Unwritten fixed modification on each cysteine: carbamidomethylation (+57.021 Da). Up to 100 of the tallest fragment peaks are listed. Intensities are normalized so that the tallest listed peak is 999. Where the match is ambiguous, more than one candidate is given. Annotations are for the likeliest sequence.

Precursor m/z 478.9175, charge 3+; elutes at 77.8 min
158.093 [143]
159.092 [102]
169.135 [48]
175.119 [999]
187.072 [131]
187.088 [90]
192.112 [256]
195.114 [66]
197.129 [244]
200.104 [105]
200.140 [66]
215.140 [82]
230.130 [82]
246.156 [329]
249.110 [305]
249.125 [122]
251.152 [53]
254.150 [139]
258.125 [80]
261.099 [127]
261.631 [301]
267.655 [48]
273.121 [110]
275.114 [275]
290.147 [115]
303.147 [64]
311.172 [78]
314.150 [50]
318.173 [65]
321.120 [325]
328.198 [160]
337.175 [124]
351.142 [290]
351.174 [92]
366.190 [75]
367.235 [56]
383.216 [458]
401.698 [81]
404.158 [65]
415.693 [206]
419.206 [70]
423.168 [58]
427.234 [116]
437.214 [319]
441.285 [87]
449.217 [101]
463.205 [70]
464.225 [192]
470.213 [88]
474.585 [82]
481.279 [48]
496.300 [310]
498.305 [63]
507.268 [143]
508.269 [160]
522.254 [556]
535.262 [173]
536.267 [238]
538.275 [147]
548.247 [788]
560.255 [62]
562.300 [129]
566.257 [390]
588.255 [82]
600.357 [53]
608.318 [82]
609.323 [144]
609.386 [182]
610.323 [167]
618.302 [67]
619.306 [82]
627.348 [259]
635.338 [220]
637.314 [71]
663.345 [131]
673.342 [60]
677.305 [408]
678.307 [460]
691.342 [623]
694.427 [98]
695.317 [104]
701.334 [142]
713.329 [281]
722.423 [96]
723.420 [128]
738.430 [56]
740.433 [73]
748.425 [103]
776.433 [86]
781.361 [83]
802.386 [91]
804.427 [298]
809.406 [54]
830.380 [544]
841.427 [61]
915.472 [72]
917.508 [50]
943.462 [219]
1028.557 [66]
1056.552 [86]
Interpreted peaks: [(175.119, "y1"), (290.147, "y2"), (437.214, "y3"), (548.247, "y4"), (695.317, "y5"), (618.302, "y10++"), (200.140, "b2"), (328.198, "b3"), (441.285, "b4"), (498.305, "b5"), (627.348, "b6"), (740.433, "b7"), (158.093, "y1-NH3"), (273.121, "y2-NH3"), (419.206, "y3-H2O"), (677.305, "y5-H2O"), (311.172, "b3-NH3"), (481.279, "b5-NH3"), (610.323, "b6-NH3"), (722.423, "b7-H2O")]
Shortlist: {"KAQLGEIFE[-18.0106]FDR": "55%"}
Precursor neutral mass: 1433.731 Da

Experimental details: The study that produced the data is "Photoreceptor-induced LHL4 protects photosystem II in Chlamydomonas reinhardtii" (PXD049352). The sample was taken from Chlamydomonas reinhardtii. The proteins underwent trypsin digestion. Measurements were performed with Orbitrap Exploris 480 as the instrument.